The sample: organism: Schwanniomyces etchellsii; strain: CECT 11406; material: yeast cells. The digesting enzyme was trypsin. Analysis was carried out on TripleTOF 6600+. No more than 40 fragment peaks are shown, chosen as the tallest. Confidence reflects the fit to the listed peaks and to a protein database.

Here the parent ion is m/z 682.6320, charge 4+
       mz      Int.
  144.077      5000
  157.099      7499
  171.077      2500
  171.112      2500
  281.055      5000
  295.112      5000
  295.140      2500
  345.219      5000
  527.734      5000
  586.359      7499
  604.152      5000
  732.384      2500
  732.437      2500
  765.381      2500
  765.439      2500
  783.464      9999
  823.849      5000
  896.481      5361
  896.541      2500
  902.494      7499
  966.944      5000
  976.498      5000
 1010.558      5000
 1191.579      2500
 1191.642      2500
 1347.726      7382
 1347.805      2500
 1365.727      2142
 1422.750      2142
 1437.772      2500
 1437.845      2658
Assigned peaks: {"345.22": "y(3)", "586.36": "y(5)", "902.49": "y(8)", "1191.64": "y(11)", "1347.73": "y(13)", "157.10": "b(2)"}
Rank 1: GVPPGAILSFINTLGVTTSTTNIQAVR (0.60)
Measured neutral mass: 2726.499 Da